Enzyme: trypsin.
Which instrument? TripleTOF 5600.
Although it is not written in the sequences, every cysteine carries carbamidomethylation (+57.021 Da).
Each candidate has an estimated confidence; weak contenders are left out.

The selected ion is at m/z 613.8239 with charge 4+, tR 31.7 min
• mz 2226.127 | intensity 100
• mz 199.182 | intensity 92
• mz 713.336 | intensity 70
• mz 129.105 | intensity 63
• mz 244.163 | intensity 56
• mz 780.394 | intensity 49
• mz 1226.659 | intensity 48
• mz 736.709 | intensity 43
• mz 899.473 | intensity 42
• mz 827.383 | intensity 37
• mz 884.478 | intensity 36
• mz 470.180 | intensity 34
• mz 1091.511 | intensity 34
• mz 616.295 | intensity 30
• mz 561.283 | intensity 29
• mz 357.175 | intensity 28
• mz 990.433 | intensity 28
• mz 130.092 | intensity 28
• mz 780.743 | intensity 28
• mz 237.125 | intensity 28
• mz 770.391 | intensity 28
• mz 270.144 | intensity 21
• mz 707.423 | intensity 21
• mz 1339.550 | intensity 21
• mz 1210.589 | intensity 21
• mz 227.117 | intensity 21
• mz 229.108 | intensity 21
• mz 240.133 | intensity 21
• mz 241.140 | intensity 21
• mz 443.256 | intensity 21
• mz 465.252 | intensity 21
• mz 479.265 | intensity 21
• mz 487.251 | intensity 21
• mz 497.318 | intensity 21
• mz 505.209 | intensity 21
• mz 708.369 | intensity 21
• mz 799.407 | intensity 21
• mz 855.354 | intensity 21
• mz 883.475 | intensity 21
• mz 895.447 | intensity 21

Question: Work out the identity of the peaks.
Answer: 199.182 [a2], 244.163 [y2], 357.175 [y6^2], 487.251 [y4], 616.295 [y5], 713.336 [y6], 780.394 [y21^3], 799.407 [y13^2], 827.383 [y7], 899.473 [y15^2], 990.433 [y8], 1091.511 [y9], 2226.127 [y20]

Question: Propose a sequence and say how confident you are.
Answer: LLGADGKTVIKQHTYNPEENPK (99%)

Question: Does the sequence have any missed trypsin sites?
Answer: Yes: after K7 and K11 (2 in all).

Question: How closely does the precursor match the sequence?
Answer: The calculated m/z equals 613.8262; accordingly, the error equals -3.8 ppm.